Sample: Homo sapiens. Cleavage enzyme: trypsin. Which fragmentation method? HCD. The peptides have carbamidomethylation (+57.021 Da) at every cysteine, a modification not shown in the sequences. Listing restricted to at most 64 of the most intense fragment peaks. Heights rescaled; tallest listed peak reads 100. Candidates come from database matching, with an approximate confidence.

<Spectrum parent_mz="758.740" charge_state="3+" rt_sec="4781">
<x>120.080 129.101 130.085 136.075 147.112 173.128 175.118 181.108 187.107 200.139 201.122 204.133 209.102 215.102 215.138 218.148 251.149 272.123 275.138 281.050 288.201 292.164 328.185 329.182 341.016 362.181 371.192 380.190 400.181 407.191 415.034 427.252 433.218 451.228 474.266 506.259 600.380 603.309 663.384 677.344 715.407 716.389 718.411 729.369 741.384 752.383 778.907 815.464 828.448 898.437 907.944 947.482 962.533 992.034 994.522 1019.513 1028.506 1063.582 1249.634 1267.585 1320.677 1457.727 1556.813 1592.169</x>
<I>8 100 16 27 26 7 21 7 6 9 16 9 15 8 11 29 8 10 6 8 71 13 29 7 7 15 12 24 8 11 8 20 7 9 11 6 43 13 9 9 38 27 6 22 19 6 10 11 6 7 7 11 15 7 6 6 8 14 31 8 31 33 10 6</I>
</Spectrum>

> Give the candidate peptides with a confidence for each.
YKDVIVVHAGETFVLEADIR
Probability correct: 99%

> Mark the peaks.
175.12 = y(1) +R | 288.20 = y(2) +I | 474.27 = y(4) +AD | 603.31 = y(5) +E | 716.39 = y(6) +L | 815.46 = y(7) +V | 962.53 = y(8) +F | 1063.58 = y(9) +T | 1249.63 = y(11) +GE | 1320.68 = y(12) +A | 1457.73 = y(13) +H | 729.37 = y(13) 2+ | 1556.81 = y(14) +V | 778.91 = y(14) 2+ | 828.45 = y(15) 2+ +V | 992.03 = y(18) 2+ +DVI | 292.16 = b(2) +YK | 407.19 = b(3) +D | 506.26 = b(4) +V | 718.41 = b(6) +IV | 275.14 = b(2)-NH3 | 181.11 = internal HA-CO | 187.11 = internal DV-CO | 209.10 = internal HA | 215.10 = internal DV | 328.19 = internal DVI | 427.25 = internal DVIV | 120.08 = imm(F) | 136.08 = imm(Y)

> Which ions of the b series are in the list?
b2, b3, b4 and b6.

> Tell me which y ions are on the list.
y1, y2, y4, y5, y6, y7, y8, y9, y11, y12, y13, y14, y15 and y18.

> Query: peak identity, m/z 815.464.
m/z 815.464 = y(7); the last 7 residues (VLEADIR), charge 1+.